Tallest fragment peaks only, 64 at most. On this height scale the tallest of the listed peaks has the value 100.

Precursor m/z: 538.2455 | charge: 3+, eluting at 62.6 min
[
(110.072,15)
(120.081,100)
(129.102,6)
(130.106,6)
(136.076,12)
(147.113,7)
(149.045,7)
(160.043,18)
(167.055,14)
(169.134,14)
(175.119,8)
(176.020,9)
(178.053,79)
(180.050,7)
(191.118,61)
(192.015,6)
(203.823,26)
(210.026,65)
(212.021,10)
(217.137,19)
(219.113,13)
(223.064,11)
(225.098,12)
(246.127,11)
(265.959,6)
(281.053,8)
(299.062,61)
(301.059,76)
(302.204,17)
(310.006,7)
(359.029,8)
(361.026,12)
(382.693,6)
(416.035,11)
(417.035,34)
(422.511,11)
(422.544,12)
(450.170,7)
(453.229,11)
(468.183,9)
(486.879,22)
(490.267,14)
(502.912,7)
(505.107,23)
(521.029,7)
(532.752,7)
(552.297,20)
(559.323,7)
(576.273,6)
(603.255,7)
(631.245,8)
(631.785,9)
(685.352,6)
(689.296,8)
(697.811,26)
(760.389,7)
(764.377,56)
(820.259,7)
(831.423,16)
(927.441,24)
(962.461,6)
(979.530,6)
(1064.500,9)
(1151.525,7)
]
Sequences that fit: {"AFNESHYPDVFMR": 0.99}
Mods: none
Elemental formula: C73H101N19O21S
Error: +0.4 ppm
Bond coverage: 8 of 12
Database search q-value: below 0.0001
Order taken from the database: A1-F2, N3-E4, P8-D9, F11-M12
What each peak is: y(1) (175.12) | y(3) (453.23) | y(4) (552.30) | y(6) (764.38) | y(6)++ (382.69) | y(7) (927.44) | y(8) (1064.50) | y(8)++ (532.75) | y(9) (1151.53) | y(9)++ (576.27) | y(11)++ (697.81) | b(2) (219.11) | y(10)-H2O++ (631.79) | y(11)-NH3++ (689.30) | a(2) (191.12) | internal NESH (468.18) | imm(H) (110.07) | imm(F) (120.08) | imm(Y) (136.08)

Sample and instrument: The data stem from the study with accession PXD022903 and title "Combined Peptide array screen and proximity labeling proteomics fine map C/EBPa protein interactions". The biological source of the sample is Homo sapiens. Experimental condition: strain: NB4; material: cells; extract: neutravidin pulldown of biotinylated proteins; method: BioID, label-free DDA, Q Exactive HF-X. The proteins underwent trypsin digestion. Peptides were fragmented with HCD.